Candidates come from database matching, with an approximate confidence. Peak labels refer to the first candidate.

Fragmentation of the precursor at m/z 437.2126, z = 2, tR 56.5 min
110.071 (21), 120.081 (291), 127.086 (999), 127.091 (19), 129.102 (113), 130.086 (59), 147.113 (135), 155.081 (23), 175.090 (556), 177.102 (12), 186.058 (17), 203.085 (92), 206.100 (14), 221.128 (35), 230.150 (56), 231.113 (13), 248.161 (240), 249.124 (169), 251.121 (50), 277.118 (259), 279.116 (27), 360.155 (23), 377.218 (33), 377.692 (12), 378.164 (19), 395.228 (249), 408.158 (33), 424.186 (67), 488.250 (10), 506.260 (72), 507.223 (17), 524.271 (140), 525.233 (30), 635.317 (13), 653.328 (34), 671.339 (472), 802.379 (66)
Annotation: 147.113 [y1 +K], 248.161 [y2 +T], 395.228 [y3 +F], 524.271 [y4 +E], 671.339 [y5 +F], 802.379 [y6 +M], 203.085 [b2 +AM], 129.102 [y1-H2O], 130.086 [y1-NH3], 230.150 [y2-H2O], 377.218 [y3-H2O], 506.260 [y4-H2O], 653.328 [y5-H2O], 175.090 [a2], 221.128 [internal-FT-CO], 231.113 [internal-FT-H2O], 249.124 [internal-FT], 251.121 [internal-MF-CO], 277.118 [internal-FE], 279.116 [internal-MF], 360.155 [internal-EFT-H2O], 378.164 [internal-EFT], 408.158 [internal-MFE], 424.186 [internal-FEF], 525.233 [internal-FEFT], 120.081 [imm(F)]
Top hit: AMFEFTK [almost certain]
Modifications: none; Chemical formula: C41H60N8O11S; Measured neutral mass: 872.411 Da

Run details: Proteolysis was carried out with trypsin. Run on Orbitrap Exploris 480, fragmented with HCD.